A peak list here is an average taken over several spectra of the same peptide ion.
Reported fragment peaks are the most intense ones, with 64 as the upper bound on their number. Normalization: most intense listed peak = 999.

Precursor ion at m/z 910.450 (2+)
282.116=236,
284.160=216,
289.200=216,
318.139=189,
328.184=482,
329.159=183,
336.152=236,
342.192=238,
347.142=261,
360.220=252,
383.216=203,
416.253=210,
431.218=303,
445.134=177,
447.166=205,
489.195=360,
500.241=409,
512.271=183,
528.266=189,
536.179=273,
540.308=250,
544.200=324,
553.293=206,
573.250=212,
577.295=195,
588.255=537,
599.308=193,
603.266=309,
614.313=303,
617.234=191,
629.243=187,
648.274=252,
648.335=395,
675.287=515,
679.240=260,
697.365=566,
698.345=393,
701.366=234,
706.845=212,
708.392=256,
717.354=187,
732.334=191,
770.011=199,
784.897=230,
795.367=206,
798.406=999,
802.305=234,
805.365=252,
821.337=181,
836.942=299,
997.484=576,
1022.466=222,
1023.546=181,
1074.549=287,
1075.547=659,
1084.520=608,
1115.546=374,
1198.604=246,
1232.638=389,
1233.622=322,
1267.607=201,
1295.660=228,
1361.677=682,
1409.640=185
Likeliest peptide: LVDMESAYLTVEFFR - almost certain, 99%
Modified residues: none | Matched intensity: 27% | Order taken from the database: L1-D3, Y8-L9, V11-R15
Peaks accounted for:
m/z 697.365: y5
m/z 798.406: y6
m/z 1074.549: y8
m/z 1232.638: y10
m/z 1361.677: y11
m/z 328.184: b3
m/z 588.255: b5
m/z 675.287: b6
m/z 1022.466: b9
m/z 795.367: y13-H2O²⁺
m/z 1233.622: y10+i

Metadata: Species sampled: Zea mays. Fragmentation used: CID.